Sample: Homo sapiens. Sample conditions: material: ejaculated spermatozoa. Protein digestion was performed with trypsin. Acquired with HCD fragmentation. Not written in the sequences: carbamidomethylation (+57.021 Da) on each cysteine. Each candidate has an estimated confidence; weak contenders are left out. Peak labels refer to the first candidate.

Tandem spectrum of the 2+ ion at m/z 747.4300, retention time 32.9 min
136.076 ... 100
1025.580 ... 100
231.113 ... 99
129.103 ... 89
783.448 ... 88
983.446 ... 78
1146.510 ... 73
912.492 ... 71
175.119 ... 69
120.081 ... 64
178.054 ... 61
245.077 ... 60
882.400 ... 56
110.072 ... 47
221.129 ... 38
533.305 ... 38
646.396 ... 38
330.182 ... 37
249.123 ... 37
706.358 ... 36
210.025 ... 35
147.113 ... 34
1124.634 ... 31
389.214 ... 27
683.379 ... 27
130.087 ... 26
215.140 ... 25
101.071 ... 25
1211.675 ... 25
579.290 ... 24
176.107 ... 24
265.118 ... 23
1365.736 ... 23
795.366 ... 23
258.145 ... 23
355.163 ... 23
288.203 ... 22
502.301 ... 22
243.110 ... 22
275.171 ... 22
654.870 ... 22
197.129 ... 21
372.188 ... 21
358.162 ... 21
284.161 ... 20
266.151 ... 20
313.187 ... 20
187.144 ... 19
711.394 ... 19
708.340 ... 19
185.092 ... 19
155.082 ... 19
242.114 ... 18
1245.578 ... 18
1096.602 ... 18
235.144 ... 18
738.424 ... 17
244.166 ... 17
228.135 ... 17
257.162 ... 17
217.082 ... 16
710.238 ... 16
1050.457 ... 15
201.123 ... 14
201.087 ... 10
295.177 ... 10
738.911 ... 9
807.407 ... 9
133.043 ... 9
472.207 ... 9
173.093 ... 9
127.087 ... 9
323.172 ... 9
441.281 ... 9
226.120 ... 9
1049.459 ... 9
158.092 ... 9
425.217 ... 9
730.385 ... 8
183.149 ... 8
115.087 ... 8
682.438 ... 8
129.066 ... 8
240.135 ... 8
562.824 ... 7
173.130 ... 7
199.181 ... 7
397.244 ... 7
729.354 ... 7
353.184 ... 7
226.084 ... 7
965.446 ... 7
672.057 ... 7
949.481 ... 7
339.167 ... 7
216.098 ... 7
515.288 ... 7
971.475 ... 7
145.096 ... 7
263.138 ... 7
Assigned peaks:
y1 +R	175.119
y5	533.305
y6 +L	646.396
y7 +H	783.448
y8 +E	912.492
y9 +L	1025.580
y10 +V	1124.634
y10^2	562.824
y11 +S	1211.675
y12^2 +P	654.870
y13 +G	1365.736
y13^2	683.379
y1-NH3	158.092
y5-H2O	515.288
b3-NH3	266.151
b4-NH3	353.184
parent-H2O^2	738.424
parent-NH3^2	738.911
internal GPS	242.114
internal PSV	284.161
internal PSVL	397.244
internal HLSS	425.217
immonium H	110.072
ID: KGPSVLEHLSSLAR [90%]
Elemental formula: C65H112N20O20
Mass error: +6.2 ppm
Organism: Homo sapiens
Measured neutral mass: 1492.845 Da
Residues whose order the peaks leave open: S10-A13